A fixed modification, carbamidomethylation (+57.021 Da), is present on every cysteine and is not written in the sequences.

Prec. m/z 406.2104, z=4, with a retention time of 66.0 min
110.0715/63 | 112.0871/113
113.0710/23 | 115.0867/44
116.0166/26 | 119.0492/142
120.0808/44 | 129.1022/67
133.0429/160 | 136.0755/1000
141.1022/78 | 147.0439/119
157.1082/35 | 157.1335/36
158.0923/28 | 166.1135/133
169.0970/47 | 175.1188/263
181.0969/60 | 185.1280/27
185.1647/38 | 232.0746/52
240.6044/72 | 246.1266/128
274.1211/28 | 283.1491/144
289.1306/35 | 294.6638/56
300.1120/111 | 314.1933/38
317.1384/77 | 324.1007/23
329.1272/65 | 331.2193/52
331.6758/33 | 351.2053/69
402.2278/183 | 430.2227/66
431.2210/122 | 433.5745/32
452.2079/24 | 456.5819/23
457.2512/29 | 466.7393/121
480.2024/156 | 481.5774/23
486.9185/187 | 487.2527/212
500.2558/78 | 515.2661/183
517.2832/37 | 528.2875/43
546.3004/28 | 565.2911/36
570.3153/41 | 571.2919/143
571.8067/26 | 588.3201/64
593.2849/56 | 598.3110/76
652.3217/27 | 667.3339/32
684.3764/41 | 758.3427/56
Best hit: YCRIPACIAGERR (prob. 99%)
Modified residues: only the fixed ones | Share of listed intensity explained: 74% | Stretches of unproven order: G10-E11
Fragment annotation:
- imm. R-NH3, 112.0871
- imm. C(cam), 133.0429
- imm. Y, 136.0755
- int(PA-CO), 141.1022
- y1-H2O, 157.1082
- int(IA-CO), 157.1335
- y1-NH3, 158.0923
- y2^2, 166.1135
- int(PA), 169.0970
- y1, 175.1188
- int(IA), 185.1280
- int(AC), 232.0746
- b3^2, 240.6044
- int(CI-CO), 246.1266
- int(CI), 274.1211
- y5^2, 294.6638
- y2-NH3, 314.1933
- int(CR), 317.1384
- b2, 324.1007
- int(PAC), 329.1272
- y2, 331.2193
- y6^2, 351.2053
- int(CRI), 430.2227
- y7^2, 431.2210
- y11^3, 433.5745
- a3, 452.2079
- y8^2, 466.7393
- b3, 480.2024
- y12^3, 486.9185
- y12^3 13C, 487.2527
- y4-NH3, 500.2558
- y9^2, 515.2661
- y4, 517.2832
- a4, 565.2911
- y5-H2O, 570.3153
- y5-NH3, 571.2919
- y10^2, 571.8067
- y5, 588.3201
- b4, 593.2849
- y6-NH3, 684.3764

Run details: In terms of species, the sample is from Homo sapiens. Recorded for this sample: method: Q Exactive, nanoUPLC C18, data-dependent MS/MS; material: archaeological dental calculus; extract: FASP tryptic peptides. Which fragmentation method? HCD.